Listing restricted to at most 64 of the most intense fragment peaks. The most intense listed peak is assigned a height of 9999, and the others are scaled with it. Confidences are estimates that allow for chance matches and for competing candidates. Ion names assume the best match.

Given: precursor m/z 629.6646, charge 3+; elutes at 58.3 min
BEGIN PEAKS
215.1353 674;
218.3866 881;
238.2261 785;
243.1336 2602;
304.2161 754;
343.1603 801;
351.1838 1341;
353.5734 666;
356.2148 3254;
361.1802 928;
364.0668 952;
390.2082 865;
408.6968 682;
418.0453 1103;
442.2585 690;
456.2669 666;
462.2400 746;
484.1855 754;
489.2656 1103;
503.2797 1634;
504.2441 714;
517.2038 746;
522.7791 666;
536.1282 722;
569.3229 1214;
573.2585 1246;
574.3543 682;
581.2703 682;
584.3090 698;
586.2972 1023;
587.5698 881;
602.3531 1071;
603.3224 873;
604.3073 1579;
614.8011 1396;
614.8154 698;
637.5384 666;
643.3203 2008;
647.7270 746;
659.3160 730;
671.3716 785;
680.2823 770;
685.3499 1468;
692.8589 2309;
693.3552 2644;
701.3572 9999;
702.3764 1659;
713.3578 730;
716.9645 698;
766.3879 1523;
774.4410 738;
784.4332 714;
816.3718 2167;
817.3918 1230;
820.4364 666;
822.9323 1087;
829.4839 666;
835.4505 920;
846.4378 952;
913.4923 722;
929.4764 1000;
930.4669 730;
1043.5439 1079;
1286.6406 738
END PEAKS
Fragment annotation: 604.31 y5, 701.36 y6 +P, 351.18 y6²⁺, 816.37 y7 +D, 408.70 y7²⁺, 929.48 y8 +I, 586.30 y10²⁺ +EL, 614.82 y11²⁺ +G, 643.32 y12²⁺ +G, 692.86 y13²⁺ +V, 766.39 y14²⁺ +F, 822.93 y15²⁺ +L, 243.13 b2 +IE, 356.21 b3 +L, 503.28 b4 +F, 602.35 b5 +V, 215.14 a2, 343.16 int VGGE, 693.36 y13²⁺ iso1
Peptide call: IELFVGGELIDPADDRK, near certain
Elemental formula: C84H135N21O28 | Calculated mass: 1885.9785 Da | Precursor error: -3.5 ppm | Explained intensity: 50% | Protein match: Ubiquitin carboxyl-terminal hydrolase 9X (USP9X, Q93008) | Position in protein: 932-948 | Neutral mass: 1885.972 Da | Order not fixed by the main ion series: I1-E2, E8-L9, A13-K17

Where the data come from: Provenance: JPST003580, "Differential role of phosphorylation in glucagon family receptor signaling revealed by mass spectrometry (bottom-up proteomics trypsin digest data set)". The sample comes from Homo sapiens. FreeStyle 293-F lysates; anti-FLAG (or streptavidin) enrichment on AssayMap Bravo; reduction, alkylation, trypsin/Lys-C digest; nanoElute C18 80 min gradient on timsTOF Pro, DDA-PASEF and DIA-PASEF; Mascot search and Skyline quantification. The peptides result from digestion with trypsin.